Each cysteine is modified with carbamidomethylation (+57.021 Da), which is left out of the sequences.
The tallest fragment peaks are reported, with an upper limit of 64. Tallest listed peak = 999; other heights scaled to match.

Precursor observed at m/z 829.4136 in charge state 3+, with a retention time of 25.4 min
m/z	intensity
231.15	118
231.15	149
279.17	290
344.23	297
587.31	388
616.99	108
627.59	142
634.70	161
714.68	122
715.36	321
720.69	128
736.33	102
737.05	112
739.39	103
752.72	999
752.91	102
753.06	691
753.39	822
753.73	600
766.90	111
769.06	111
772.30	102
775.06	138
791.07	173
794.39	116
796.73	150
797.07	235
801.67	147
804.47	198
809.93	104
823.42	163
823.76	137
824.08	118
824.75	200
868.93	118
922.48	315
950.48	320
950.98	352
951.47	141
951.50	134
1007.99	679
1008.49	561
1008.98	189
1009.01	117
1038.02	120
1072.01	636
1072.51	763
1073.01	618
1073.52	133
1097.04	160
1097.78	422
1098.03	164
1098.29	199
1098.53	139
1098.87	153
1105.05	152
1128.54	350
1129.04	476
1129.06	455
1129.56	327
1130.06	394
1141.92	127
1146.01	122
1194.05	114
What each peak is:
y(2) +PY	279.17
y(14)++	752.72
y(18)++	950.48
y(19)++ +D	1007.99
y(20)++ +Q	1072.51
y(20)+++	715.36
y(21)++ +I	1129.04
y(22)++ +M	1194.05
y(22)+++	796.73
b(2) +VM	231.15
b(3) +I	344.23
b(5) +QD	587.31
b(21)++	1105.05
b(21)+++	737.05
y(7)-NH3	804.47
b(20)-H2O++	1038.02
precursor-H2O+++	823.76
Suggested sequence: VMIQDGPQNTGADKPLRITGDPY, 90%
Mods: none
Theoretical neutral mass: 2485.2271 Da
Matched intensity: 33%
Backbone bonds with an ion: 7 of 22
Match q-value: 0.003
Taxon: Homo sapiens
Precursor neutral mass: 2485.219 Da

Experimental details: Sample from Homo sapiens. The protein sample was treated with chymotrypsin for digestion. Spectrometer: timsTOF Pro 2. MS2 resolution: low (0.5 m/z tolerance).